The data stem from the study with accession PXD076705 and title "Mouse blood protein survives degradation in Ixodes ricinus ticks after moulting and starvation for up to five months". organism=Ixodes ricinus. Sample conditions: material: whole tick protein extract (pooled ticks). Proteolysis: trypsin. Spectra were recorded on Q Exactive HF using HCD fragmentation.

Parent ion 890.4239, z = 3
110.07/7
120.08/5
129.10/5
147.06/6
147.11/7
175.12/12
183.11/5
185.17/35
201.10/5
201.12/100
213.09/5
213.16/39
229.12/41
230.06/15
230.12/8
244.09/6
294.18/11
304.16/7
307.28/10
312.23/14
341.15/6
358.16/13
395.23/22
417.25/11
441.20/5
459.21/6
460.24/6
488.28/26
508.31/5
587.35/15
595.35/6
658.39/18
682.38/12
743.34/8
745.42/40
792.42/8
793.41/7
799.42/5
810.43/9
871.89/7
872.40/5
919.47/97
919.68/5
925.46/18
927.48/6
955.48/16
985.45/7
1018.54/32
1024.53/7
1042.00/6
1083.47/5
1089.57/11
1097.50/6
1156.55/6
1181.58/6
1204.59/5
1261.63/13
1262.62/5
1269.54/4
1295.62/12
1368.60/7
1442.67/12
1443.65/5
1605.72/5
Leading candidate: DIETQLNLHYGSNC(cam)VDQSSITFK
Conf.: 50%
Alternative assignments: DLETQLNLHYGSNC(cam)VDQSSITFK (confidence 50%)
Assigned peaks (best match): 201.12 = a2; 229.12 = b2; 395.23 = y3; 925.46 = y8; 358.16 = b3; 682.38 = y6; 1442.67 = y13; 294.18 = y2; 810.43 = y7; 230.12 = internal-TQ; 792.42 = y7-H2O; 1024.53 = y9; 871.89 = y15++; 110.07 = imm. H; 793.41 = y7-NH3; 985.45 = y17++; 147.11 = y1; 1368.60 = y12-NH3; 1042.00 = y18++; 244.09 = internal-DQ; 595.35 = y5; 1097.50 = y19-NH3++; 927.48 = b8; 1156.55 = y20++; 459.21 = b4; 1605.72 = y14; 129.10 = y1-H2O; 508.31 = y4; 120.08 = imm. F; 441.20 = b4-H2O